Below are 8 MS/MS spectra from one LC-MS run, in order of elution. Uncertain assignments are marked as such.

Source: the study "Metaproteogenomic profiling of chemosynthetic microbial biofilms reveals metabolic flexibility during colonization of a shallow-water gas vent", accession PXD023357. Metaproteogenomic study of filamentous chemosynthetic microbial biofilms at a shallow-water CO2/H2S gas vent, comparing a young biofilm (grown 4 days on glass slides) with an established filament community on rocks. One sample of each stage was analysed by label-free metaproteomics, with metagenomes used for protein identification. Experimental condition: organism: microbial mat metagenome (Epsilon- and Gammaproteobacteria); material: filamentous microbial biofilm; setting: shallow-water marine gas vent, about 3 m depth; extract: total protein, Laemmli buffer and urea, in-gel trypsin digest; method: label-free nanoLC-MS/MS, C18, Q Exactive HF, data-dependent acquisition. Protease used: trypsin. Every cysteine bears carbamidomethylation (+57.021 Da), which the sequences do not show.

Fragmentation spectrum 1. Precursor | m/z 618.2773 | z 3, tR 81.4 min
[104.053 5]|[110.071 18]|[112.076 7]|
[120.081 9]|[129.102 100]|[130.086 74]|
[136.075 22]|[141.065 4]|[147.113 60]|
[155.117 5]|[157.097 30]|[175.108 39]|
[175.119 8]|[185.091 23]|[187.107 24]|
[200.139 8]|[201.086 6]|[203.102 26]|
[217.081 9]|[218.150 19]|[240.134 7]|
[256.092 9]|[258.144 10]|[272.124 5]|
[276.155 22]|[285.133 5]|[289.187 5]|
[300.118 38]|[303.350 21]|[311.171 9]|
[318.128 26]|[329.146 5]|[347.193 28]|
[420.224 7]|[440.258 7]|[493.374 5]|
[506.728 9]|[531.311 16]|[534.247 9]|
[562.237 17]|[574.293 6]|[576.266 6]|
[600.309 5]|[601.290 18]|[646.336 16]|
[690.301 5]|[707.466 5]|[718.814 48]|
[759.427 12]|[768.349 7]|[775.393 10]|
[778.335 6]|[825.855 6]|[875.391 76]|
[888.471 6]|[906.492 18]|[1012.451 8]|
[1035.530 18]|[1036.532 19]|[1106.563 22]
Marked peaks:
- 129.102: y1-H2O
- 875.391: y8
- 130.086: y1-NH3
- 147.113: y1
- 718.814: y13 2+
- 136.075: immonium Y
- 218.150: y2
- 110.071: immonium H
- 506.728: y9 2+
- 120.081: immonium F
- 200.139: y2-H2O
- 1012.451: y9
- 420.224: y4
- 768.349: y14 2+
- 825.855: y15 2+
- 201.086: b2
- 778.335: y7
- 272.124: int. DVG
- 329.146: int. DVGG
- 690.301: y12 2+
- 289.187: y3
- 104.053: immonium M
Best hit: AQ(+0.98)DVGGYFHPNDEMAAK via the M+2 peak
Match confidence: 0.80
Lower-ranked matches: AQDVGGYFHPNDEMAAK via the M+3 peak, 0.10

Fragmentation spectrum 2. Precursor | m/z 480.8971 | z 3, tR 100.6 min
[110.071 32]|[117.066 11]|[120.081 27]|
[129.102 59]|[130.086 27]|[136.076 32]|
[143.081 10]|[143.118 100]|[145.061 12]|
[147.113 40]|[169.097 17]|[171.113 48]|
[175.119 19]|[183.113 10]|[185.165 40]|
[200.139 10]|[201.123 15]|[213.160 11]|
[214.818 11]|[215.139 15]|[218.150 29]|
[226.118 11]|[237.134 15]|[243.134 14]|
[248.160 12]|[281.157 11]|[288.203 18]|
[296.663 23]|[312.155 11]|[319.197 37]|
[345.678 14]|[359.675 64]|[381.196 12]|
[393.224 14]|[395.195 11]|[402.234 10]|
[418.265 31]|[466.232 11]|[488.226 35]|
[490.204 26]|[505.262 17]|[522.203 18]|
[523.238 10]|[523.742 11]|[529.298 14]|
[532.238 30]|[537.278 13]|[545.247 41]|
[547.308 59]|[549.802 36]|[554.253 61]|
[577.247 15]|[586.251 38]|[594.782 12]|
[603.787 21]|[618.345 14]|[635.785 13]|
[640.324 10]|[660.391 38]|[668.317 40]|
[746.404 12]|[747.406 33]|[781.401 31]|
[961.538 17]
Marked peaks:
- 143.118: a2
- 554.253: y11-CH4SO 2+
- 129.102: y1-H2O
- 171.113: b2
- 147.113: y1
- 586.251: y11 2+
- 130.086: y1-NH3
- 603.787: y12-CH4SO 2+
- 577.247: y11-H2O 2+
- 635.785: y12 2+
- 248.160: y2
- 395.195: y3
- 466.232: y4
- 402.234: y4-CH4SO
Best hit: GLVPAIEAADAM(+15.99)TK with a potassium ion in place of a proton (+37.956 Da); the site is not settled
Match confidence: 0.40

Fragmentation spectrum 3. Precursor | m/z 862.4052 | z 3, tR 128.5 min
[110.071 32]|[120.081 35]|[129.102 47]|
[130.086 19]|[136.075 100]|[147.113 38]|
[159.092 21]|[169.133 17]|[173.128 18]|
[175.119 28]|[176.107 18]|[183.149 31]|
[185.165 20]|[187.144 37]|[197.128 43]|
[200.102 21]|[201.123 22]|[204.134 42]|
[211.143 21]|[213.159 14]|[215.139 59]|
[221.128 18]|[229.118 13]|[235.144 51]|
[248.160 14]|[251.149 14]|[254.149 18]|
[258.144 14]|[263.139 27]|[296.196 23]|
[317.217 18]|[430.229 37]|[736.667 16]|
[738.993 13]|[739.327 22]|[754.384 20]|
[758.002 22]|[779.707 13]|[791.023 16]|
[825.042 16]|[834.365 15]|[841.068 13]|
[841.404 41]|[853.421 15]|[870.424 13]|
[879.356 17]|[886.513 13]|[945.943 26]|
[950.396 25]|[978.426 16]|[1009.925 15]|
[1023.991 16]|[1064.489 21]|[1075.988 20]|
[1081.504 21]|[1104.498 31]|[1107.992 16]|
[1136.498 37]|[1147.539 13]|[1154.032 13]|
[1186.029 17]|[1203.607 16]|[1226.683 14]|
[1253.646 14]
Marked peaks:
- 136.075: immonium Y
- 215.139: b2
- 129.102: y1-H2O
- 197.128: b2-H2O
- 204.134: y2
- 147.113: y1
- 187.144: a2
- 430.229: y4
- 1136.498: y22 2+
- 1104.498: y22-CH4SO 2+
- 296.196: b3-H2O
- 758.002: y22 3+
- 1075.988: y21-CH4SO 2+
- 130.086: y1-NH3
- 254.149: int. VGP
- 1186.029: y23 2+
- 791.023: y23 3+
- 1107.992: y21 2+
- 834.365: y16 2+
- 1009.925: y19 2+
- 258.144: int. TVG
- 1154.032: y23-CH4SO 2+
- 841.068: precursor-CH4SO 3+
Best hit: ITVGPVGYMPQSAPSM(+15.99)GVELSPEGK with a potassium ion in place of a proton (+37.956 Da); the site is not settled
Match confidence: 0.35

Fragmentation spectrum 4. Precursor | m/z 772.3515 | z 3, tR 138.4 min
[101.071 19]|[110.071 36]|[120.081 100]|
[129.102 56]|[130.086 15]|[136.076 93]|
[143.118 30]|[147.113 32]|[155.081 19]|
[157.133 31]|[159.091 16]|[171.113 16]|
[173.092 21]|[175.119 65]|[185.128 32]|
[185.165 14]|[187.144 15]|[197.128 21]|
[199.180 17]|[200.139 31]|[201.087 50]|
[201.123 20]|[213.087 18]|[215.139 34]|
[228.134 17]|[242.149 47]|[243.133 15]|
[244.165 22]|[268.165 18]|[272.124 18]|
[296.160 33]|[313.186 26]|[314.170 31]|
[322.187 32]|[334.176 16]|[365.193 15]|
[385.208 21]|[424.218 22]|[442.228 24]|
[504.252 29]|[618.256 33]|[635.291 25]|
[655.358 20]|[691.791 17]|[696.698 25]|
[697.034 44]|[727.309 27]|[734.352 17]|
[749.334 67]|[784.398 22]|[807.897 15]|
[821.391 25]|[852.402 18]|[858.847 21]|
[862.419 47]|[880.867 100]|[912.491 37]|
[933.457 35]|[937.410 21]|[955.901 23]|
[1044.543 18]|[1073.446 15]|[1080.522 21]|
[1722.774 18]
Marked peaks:
- 120.081: immonium F
- 880.867: y15 2+
- 749.334: y6
- 175.119: y1
- 201.087: b2
- 862.419: y7
- 933.457: y8
- 296.160: b3-H2O
- 314.170: b3
- 504.252: y4
- 313.186: int. ALQ
- 635.291: y5
- 442.228: b4
- 424.218: b4-H2O
- 1080.522: y9
- 173.092: a2
- 937.410: y16 2+
- 101.071: immonium Q
Best hit: EALQIPEDTAEFAINMSNQR with a potassium ion in place of a proton (+37.956 Da); the site is not settled
Match confidence: 0.90

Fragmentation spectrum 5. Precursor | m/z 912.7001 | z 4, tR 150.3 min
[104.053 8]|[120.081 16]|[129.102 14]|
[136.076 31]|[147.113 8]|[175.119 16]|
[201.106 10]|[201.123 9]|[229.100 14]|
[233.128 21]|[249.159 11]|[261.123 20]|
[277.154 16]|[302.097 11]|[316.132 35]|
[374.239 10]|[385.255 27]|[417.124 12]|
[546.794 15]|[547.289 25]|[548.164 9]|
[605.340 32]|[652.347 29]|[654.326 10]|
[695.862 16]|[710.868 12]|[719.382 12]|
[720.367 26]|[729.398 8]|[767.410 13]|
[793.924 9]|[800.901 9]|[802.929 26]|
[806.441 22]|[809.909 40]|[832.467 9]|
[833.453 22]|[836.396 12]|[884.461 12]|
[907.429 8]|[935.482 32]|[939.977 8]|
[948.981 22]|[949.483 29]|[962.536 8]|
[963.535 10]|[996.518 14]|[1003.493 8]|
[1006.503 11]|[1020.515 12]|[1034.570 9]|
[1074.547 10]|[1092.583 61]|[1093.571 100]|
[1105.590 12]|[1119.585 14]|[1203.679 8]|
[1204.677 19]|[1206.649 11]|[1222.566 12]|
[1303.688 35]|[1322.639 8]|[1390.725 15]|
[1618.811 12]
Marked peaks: none
Best hit: no peptide assigned

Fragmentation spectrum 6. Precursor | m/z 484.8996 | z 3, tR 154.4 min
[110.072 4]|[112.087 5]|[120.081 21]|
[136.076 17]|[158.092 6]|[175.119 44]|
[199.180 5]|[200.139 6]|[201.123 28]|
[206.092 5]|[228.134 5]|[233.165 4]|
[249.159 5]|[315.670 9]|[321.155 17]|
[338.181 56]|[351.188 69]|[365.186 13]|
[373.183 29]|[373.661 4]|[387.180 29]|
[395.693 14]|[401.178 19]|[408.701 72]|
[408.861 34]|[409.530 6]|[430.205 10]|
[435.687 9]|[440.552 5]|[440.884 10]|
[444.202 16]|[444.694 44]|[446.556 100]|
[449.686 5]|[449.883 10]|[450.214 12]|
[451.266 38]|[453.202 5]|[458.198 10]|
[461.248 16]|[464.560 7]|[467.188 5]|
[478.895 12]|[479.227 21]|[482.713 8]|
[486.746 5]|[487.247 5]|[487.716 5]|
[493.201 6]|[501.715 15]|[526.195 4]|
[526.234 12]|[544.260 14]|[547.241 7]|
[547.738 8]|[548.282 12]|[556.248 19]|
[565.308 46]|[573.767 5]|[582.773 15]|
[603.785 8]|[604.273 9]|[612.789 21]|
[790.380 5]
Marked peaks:
- 446.556: y10 3+
- 338.181: y2
- 565.308: y4
- 175.119: y1
- 451.266: y3
- 408.861: y9 3+
- 201.123: a2
- 612.789: y9 2+
- 120.081: immonium F
- 479.227: precursor-NH3 3+
- 556.248: y8 2+
- 136.076: immonium Y
- 321.155: y2-NH3
- 548.282: y4-NH3
- 478.895: precursor-H2O 3+
- 604.273: y9-NH3 2+
- 603.785: y9-H2O 2+
- 482.713: y7 2+
- 547.738: y8-NH3 2+
- 547.241: y8-H2O 2+
- 158.092: y1-NH3
- 112.087: immonium R-NH3
Best hit: DILFFVDNIYR plus a calcium ion in place of two protons (+37.947 Da), site not determined
Match confidence: 0.90

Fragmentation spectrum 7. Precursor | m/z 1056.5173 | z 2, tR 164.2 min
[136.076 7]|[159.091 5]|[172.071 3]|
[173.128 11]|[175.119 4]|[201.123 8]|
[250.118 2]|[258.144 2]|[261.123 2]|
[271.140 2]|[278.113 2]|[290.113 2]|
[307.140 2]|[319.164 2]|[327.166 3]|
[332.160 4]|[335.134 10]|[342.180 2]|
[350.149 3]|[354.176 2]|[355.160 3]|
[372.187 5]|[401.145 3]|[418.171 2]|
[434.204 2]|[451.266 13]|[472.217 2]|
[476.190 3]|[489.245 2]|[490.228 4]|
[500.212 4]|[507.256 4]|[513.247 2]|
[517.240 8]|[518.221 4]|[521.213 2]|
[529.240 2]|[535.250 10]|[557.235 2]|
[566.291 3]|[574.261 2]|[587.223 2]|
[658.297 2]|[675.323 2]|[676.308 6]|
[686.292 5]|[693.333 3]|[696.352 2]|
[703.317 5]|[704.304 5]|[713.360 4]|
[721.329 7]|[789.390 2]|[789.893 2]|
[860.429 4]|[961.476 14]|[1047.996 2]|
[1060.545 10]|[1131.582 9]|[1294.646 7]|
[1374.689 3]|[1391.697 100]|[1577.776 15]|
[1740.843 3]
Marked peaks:
- 1391.697: y11
- 1577.776: y12
- 961.476: y7
- 173.128: a2
- 335.134: int. GNY
- 535.250: b5
- 1060.545: y8
- 1131.582: y9
- 517.240: b5-H2O
- 201.123: b2
- 1294.646: y10
- 721.329: b6
- 136.076: immonium Y
- 703.317: b6-H2O
- 372.187: b4
- 159.091: immonium W
- 704.304: b6-NH3
- 860.429: y6
- 175.119: y1
- 332.160: int. PYA
- 507.256: a5
- 518.221: b5-NH3
- 713.360: y5
- 172.071: int. GN
- 1740.843: y13
- 355.160: b4-NH3
- 693.333: a6
- 566.291: y4
- 350.149: int. YW
- 271.140: int. VGN
- 434.204: int. VGNY
- 789.893: y12 2+ iso1
- 521.213: int. GNYW
- 696.352: y11 2+
- 789.390: y12 2+
- 250.118: int. NY-CO
- 278.113: int. NY
- 258.144: b3
- 1047.996: precursor-NH3 2+
- 354.176: b4-H2O
- 261.123: int. PY
Best hit: TVGNYWPYAVTFFD(+14.02)YVR
Match confidence: 0.60
Lower-ranked matches: TVGNYWPYAVTFFDYVR(+14.02), 0.10

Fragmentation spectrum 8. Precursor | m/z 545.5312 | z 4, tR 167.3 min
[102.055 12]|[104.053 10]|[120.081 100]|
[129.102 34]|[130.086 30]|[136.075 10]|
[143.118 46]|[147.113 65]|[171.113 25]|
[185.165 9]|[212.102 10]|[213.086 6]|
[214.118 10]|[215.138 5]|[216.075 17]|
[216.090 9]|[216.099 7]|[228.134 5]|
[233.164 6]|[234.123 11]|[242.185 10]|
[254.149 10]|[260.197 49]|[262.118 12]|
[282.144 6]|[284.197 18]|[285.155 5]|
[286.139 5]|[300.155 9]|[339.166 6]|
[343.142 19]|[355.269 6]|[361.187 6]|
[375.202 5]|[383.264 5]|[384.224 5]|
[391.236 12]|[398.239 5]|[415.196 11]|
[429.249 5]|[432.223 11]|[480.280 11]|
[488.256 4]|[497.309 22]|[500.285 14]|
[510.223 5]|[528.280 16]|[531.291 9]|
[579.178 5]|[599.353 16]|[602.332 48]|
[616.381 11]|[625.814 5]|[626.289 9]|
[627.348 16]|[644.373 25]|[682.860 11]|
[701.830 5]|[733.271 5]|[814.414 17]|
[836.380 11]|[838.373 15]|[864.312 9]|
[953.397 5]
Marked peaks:
- 120.081: immonium F
- 147.113: y1
- 260.197: y2
- 602.332: y5
- 143.118: a2
- 129.102: y1-H2O
- 130.086: y1-NH3
- 171.113: b2
- 644.373: b6
- 497.309: b5
- 343.142: int. PNM
- 284.197: b3
- 814.414: y7
- 627.348: b6-NH3
- 391.236: y3
- 262.118: int. NF
- 102.055: immonium E
- 234.123: int. NF-CO
- 616.381: a6
- 480.280: b5-NH3
- 214.118: int. VN
- 104.053: immonium M
- 242.185: y2-H2O
- 212.102: int. PN
- 300.155: int. LEG
- 282.144: int. LEG-H2O
- 361.187: int. VNF
- 355.269: a4
- 213.086: int. PD
- 383.264: b4
- 384.224: int. GLVN
- 953.397: y8
- 375.202: int. NFL
- 228.134: int. GIG
- 488.256: y4-NH3
Best hit: IGLVNFLEGIGIDPDPNMIK with an aluminium ion in place of three protons (+23.958 Da) (unlocalised)
Match confidence: 0.90